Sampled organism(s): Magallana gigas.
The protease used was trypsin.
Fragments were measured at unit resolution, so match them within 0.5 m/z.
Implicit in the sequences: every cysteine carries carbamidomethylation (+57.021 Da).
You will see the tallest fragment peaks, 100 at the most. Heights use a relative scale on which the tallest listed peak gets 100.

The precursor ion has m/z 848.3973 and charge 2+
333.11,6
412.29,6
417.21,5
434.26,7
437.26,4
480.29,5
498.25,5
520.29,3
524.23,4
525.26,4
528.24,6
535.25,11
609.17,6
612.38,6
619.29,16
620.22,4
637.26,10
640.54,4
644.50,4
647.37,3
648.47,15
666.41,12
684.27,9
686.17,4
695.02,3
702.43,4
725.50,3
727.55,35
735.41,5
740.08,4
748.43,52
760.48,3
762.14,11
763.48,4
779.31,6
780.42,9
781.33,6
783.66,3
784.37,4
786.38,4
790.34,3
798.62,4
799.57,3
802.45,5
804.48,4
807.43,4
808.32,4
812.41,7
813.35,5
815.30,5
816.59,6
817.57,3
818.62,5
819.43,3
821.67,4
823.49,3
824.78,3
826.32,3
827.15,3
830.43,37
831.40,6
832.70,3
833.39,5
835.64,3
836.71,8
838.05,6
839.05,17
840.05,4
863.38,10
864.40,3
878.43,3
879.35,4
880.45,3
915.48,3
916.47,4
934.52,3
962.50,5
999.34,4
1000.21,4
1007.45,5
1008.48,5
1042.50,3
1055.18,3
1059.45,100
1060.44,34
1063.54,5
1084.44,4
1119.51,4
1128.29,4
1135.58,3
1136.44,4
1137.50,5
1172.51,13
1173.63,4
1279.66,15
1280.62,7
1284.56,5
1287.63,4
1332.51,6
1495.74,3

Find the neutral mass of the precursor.
Take the m/z, subtract 1.00728, multiply what remains by 2, and you get 1694.780 Da.

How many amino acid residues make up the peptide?
14 residues.

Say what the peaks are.
647.37 y(5), 762.14 y(6) +D, 863.38 y(7) +T, 1059.45 y(9) +PV, 1172.51 y(10) +L, 1332.51 y(11) +C, 748.43 y(12)++ +Y, 524.23 b(4), 637.26 b(5) +L, 833.39 b(7) +PV, 934.52 b(8) +T, 619.29 b(5)-H2O, 815.30 b(7)-H2O, 916.47 b(8)-H2O, 609.17 a(5), 839.05 parent-H2O++, 864.40 y(7) isotope, 1060.44 y(9) isotope, 1173.63 y(10) isotope

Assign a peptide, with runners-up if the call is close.
TVYCLPVTDEENQK
How sure: 0.99

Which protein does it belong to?
Phosphodiesterase (A0A8W8LC08), residues 141 to 154; number of other genes with the same peptide: 1.

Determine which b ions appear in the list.
b4, b5, b7 and b8.

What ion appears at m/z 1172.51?
m/z: 1172.51 | Ion: y(10) | Description: the last 10 residues (LPVTDEENQK), charge 1+

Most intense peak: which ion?
m/z 1059.45 is y(9): the last 9 residues (PVTDEENQK), charge 1+.